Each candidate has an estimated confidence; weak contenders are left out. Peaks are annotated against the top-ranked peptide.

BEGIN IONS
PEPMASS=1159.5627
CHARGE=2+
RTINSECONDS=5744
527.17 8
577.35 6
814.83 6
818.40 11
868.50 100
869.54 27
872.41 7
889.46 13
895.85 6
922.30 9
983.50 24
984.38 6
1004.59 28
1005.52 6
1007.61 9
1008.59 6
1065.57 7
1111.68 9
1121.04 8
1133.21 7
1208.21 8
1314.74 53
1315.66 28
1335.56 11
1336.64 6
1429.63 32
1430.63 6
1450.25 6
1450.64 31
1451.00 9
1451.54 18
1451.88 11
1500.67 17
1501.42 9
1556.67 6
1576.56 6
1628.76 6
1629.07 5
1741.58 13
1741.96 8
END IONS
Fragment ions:
- b6, 577.35
- y14²⁺, 814.83
- b8, 818.40
- y7, 868.50
- y7 M+1, 869.54
- b9-NH3, 872.41
- b9, 889.46
- y8, 983.50
- y8 M+1, 984.38
- b10, 1004.59
- b10 M+1, 1005.52
- y11, 1314.74
- y11 M+1, 1315.66
- b13, 1335.56
- b13 M+1, 1336.64
- y12, 1429.63
- y12 M+1, 1430.63
- b14, 1450.64
- y13, 1500.67
- y14, 1628.76
- y15, 1741.58
Candidates, best first:
  GGSYIVLQADPAYDPPLEEQR - 90%
Chemical formula: C103H156N26O35
Precursor error: -5.1 ppm
Share of listed intensity explained: 74%
Backbone bonds with an ion: 7 of 20
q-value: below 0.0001
Organism: Prymnesium parvum
Neutral mass: 2317.111 Da
Order not shown by the fragments: G1-V6, P11-Y13, P15-R21

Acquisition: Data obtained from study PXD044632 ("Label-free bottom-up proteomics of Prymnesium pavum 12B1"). Sampled organism(s): Prymnesium parvum. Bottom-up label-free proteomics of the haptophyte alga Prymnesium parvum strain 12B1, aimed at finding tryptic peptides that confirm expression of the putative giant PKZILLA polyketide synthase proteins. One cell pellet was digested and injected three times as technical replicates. Protease for the digest: trypsin. The instrument in this experiment was Orbitrap Fusion; ions were fragmented by CID. Expect fragment mass errors of up to 0.5 m/z.